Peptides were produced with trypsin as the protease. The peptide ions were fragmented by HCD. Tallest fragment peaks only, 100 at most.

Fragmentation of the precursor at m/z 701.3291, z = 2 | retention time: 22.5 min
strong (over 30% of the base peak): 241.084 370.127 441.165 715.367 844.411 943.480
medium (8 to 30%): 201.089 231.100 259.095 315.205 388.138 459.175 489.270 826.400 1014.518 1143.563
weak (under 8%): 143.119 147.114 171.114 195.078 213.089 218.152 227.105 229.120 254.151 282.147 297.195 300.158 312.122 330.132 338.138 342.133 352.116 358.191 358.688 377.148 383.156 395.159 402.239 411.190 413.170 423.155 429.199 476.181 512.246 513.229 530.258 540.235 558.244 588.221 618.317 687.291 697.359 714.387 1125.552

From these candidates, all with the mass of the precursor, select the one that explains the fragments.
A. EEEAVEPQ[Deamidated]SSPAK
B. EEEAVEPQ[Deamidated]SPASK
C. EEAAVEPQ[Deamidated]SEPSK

Candidate A, EEEAVEPQ[Deamidated]SSPAK. Looking at matched b and y ions, we get 17 for A, 15 for B and 4 for C.

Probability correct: 99%
Explained peaks:
| m/z | ion |
|---|---|
| 147.114 | y1 +K |
| 218.152 | y2 +A |
| 315.205 | y3 +P |
| 402.239 | y4 +S |
| 489.270 | y5 +S |
| 618.317 | y6 +Q[Deamidated] |
| 715.367 | y7 +P |
| 358.191 | y7 2+ |
| 844.411 | y8 +E |
| 943.480 | y9 +V |
| 1014.518 | y10 +A |
| 1143.563 | y11 +E |
| 259.095 | b2 +EE |
| 388.138 | b3 +E |
| 459.175 | b4 +A |
| 558.244 | b5 +V |
| 687.291 | b6 +E |
| 297.195 | y3-H2O |
| 697.359 | y7-H2O |
| 826.400 | y8-H2O |
| 1125.552 | y11-H2O |
| 241.084 | b2-H2O |
| 370.127 | b3-H2O |
| 441.165 | b4-H2O |
| 540.235 | b5-H2O |
| 231.100 | a2 |
| 143.119 | int(AV-CO) |
| 171.114 | int(AV) |
| 201.089 | int(EA) |
| 227.105 | int(EP) |
| 229.120 | int(VE) |
| 282.147 | int(EAV-H2O) |
| 300.158 | int(EAV) |
| 312.122 | int(EEA-H2O) |
| 330.132 | int(EEA) |
| 429.199 | int(EEAV) |